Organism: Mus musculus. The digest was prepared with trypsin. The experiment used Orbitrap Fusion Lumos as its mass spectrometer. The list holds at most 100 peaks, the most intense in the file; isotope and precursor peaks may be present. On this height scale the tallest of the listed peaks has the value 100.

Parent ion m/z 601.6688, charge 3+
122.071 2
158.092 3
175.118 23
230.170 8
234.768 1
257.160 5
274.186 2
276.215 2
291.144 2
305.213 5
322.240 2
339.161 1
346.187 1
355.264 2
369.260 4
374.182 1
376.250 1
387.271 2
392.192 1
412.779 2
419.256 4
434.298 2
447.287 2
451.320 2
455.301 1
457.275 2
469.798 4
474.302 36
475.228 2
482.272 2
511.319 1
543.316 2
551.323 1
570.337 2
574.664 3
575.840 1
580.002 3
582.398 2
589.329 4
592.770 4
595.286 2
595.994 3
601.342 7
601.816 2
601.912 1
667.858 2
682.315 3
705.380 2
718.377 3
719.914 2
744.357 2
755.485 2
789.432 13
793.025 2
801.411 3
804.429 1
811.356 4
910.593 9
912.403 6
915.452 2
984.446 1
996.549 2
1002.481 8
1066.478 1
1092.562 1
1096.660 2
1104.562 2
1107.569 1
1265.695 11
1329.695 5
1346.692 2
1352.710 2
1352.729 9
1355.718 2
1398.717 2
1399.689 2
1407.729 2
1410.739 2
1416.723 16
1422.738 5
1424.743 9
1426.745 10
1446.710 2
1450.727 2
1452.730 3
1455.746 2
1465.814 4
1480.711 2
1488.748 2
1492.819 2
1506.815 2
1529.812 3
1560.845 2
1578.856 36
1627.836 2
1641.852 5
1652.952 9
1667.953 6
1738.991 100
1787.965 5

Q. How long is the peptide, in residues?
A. Residue count: 10.

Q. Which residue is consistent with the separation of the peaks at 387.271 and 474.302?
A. The match is serine (S): gap 87.031, residue mass 87.032.

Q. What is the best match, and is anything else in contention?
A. [TMTpro]-K[TMTpro]SNM[Oxidation]EDSIVR
Probability: 99%

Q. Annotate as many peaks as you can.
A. 175.118 = y1 | 274.186 = y2 | 387.271 = y3 | 474.302 = y4 | 589.329 = y5 | 718.377 = y6 | 1066.478 = y9 | 369.260 = b1(2+) | 412.779 = b2(2+) | 469.798 = b3(2+) | 543.316 = b4(2+) | 1329.695 = b6 | 1416.723 = b7 | 1529.812 = b8 | 158.092 = y1-NH3 | 257.160 = y2-NH3 | 457.275 = y4-NH3 | 801.411 = y7-CH4SO | 915.452 = y8-CH4SO | 1002.481 = y9-CH4SO | 1265.695 = b6-CH4SO | 1352.729 = b7-CH4SO | 1398.717 = b7-H2O | 1399.689 = b7-NH3 | 1465.814 = b8-CH4SO | 910.593 = a3 | 595.994 = prec-NH3(3+) | 305.213 = intact tag

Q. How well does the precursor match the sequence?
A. Compared with the calculated m/z (601.6691), the error amounts to -0.4 ppm.

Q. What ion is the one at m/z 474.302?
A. m/z 474.302 is labelled y4, which refers to the last 4 residues (SIVR), charge 1+.